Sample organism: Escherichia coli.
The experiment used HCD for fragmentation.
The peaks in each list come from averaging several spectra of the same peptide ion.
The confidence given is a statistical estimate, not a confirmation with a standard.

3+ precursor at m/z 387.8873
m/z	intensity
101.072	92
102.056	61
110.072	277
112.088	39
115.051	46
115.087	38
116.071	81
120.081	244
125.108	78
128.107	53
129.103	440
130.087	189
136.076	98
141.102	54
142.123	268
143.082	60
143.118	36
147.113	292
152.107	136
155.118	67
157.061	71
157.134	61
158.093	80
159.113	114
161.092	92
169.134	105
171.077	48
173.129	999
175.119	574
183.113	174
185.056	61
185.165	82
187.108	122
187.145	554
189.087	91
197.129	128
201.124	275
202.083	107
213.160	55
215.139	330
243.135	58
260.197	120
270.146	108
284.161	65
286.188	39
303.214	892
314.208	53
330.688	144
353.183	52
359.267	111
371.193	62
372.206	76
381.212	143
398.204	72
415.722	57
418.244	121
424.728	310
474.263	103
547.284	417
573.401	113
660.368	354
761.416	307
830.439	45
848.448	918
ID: LTVSTIEDKR - high
Molecular formula: C49H88N14O18
Theoretical neutral mass: 1160.6401 Da
Explained intensity: 67%
Backbone bonds with an ion: 8 of 9
Protein: Probable HTH-type transcriptional regulator YhaJ (yhaJ, P67660)
Residues whose order the peaks leave open: L1-T2
Ions assigned: 102.056 -> Imm-E; 112.088 -> Imm-R-NH3; 158.093 -> y1-NH3; 159.113 -> VS-CO internal; 161.092 -> ST-CO internal; 171.077 -> ST-H2O internal; 173.129 -> TV-CO internal; 175.119 -> y1; 183.113 -> TV-H2O internal; 187.108 -> VS internal; 187.145 -> a2; 189.087 -> ST internal; 197.129 -> b2-H2O; 201.124 -> TV internal; 215.139 -> b2; 243.135 -> IE internal; 286.188 -> y2-NH3; 303.214 -> y2; 314.208 -> b3; 330.688 -> y5++; 372.206 -> y6-H2O++; 381.212 -> y6++; 415.722 -> y7-H2O++; 418.244 -> y3; 424.728 -> y7++; 474.263 -> y8++; 547.284 -> y4; 660.368 -> y5; 761.416 -> y6; 830.439 -> y7-H2O; 848.448 -> y7